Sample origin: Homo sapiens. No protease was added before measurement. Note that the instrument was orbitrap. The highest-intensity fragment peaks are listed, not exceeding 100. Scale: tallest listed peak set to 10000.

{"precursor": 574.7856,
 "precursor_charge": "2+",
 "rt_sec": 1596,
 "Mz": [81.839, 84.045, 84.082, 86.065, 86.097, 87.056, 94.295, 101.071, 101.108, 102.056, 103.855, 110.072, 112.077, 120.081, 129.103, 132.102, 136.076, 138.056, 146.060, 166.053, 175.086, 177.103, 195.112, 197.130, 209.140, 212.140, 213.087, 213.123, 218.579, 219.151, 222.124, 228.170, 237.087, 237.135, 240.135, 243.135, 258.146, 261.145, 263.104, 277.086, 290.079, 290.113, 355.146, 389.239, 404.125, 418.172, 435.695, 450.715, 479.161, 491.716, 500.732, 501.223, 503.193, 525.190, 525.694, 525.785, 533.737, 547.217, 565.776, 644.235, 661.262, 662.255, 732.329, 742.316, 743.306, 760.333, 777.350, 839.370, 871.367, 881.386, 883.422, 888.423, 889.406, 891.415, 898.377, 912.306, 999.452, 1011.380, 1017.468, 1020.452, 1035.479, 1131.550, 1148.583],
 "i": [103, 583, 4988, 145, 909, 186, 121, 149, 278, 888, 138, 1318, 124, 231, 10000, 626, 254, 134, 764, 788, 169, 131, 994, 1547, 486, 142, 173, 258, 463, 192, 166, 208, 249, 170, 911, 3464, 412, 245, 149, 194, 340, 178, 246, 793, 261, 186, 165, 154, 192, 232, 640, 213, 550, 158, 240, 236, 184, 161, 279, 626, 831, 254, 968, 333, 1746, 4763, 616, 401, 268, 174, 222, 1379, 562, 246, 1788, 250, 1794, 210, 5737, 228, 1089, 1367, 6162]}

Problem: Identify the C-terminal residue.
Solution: Leucine or isoleucine, L/I.

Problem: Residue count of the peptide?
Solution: Residues: 9.

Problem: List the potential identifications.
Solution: KEQENMKEL (confidence 0.99)

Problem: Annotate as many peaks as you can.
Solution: 84.045 Imm-E-H2O | 84.082 Imm-K-NH3 | 86.097 Imm-L/I | 87.056 Imm-N | 101.071 Imm-Q | 101.108 a1+ | 102.056 Imm-E | 132.102 y1+ | 240.135 b2-H2O+ | 243.135 y2-H2O+ | 258.146 b2+ | 261.145 y2+ | 389.239 y3+ | 500.732 b8-NH3++ | 503.193 internal QENM | 565.776 p-H2O++ | 742.316 b6-H2O+ | 743.306 b6-NH3+ | 760.333 b6+ | 888.423 b7+ | 891.415 y7+ | 999.452 b8-H2O+ | 1017.468 b8+

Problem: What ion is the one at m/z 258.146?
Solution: You are looking at b2+ at m/z 258.146, which corresponds to the first 2 residues (KE), charge 1+.

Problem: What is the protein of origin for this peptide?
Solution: Coiled-coil domain-containing protein 146 (CCDC146, Q8IYE0), residues 446 to 454.

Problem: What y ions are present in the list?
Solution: y1, y2, y3 and y7.

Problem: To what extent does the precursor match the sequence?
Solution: The calculated value is m/z 574.7844, and the resulting error is +2.0 ppm.